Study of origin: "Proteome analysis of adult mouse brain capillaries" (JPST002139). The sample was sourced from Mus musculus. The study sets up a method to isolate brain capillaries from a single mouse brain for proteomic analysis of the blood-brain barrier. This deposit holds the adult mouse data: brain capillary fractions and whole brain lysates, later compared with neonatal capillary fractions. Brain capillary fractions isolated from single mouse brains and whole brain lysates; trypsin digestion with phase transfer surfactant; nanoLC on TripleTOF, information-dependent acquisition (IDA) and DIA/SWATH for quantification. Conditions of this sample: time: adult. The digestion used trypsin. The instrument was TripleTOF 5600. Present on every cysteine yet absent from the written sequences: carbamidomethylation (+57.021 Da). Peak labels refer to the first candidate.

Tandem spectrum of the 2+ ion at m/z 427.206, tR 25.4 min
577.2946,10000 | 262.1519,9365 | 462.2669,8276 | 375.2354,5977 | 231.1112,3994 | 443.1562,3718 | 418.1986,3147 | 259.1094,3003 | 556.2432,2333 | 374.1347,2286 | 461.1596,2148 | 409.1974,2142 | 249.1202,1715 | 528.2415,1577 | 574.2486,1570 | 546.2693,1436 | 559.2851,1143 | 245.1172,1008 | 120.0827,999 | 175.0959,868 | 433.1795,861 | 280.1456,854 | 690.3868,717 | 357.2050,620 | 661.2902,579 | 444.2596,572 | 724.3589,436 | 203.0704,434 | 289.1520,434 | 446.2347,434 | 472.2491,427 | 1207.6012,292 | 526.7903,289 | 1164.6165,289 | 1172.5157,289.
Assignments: y5 = 577.2946 | y2 = 262.1519 | y4 = 462.2669 | y3 = 375.2354 | precursor-H2O^2 = 418.1986 | b2-H2O = 259.1094 | b3-H2O = 374.1347 | a2 = 249.1202 | b5-H2O = 574.2486 | y5-H2O = 559.2851 | immonium F = 120.0827 | y5-H2O^2 = 280.1456 | b6-H2O = 661.2902 | y4-H2O = 444.2596 | y6 = 724.3589 | y5^2 = 289.1520
Leading candidate: EFDSISR - 99%
PTMs: none | Chemical formula: C36H56N10O14 | Share of listed intensity explained: 68% | Taxon: Mus musculus | Residues the ladder does not order: S6-R7